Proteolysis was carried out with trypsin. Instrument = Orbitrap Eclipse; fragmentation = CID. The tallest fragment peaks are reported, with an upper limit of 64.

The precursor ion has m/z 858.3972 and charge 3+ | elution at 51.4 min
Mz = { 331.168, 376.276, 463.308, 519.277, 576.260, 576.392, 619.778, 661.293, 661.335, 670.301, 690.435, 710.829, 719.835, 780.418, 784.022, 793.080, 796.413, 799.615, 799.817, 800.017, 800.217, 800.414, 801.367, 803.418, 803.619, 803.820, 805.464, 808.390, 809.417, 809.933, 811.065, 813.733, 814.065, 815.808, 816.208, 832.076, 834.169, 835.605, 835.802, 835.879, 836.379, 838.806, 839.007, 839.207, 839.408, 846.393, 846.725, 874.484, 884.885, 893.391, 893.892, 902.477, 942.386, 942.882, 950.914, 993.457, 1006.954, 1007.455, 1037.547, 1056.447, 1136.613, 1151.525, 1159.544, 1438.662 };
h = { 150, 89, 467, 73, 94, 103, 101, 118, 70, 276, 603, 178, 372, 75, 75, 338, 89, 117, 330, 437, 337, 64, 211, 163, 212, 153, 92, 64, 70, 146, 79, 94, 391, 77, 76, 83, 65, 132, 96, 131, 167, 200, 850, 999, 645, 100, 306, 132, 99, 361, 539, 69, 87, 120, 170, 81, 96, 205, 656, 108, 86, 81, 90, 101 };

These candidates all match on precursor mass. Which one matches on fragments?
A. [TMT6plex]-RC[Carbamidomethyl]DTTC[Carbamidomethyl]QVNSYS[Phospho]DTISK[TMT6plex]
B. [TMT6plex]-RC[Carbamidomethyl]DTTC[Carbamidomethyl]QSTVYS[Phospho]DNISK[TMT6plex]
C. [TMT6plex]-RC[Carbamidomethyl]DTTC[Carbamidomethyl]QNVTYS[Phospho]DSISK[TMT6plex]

B, which is [TMT6plex]-RC[Carbamidomethyl]DTTC[Carbamidomethyl]QSTVYS[Phospho]DNISK[TMT6plex].

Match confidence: confident, 99%
Fragment assignments: b3(2+) (331.168); y1 (376.276); y2 (463.308); y7-H3PO4(2+) (519.277); b7(2+) (576.260); y3 (576.392); b8(2+) (619.778); b9-H2O(2+) (661.293); b3 (661.335); b9(2+) (670.301); y4 (690.435); b10-H2O(2+) (710.829); b10(2+) (719.835); b11(2+) (801.367); y5 (805.464); b12-H3PO4(2+) (835.879); b12-H3PO4(2+) iso1 (836.379); b5-NH3 (846.393); y6-H3PO4 (874.484); b13-H3PO4(2+) (893.391); b13-H3PO4(2+) iso1 (893.892); b13(2+) (942.386); b13(2+) iso1 (942.882); b15-H3PO4(2+) (1006.954); b15-H3PO4(2+) iso1 (1007.455); y7-H3PO4 (1037.547); y8-H3PO4 (1136.613); b10 (1438.662)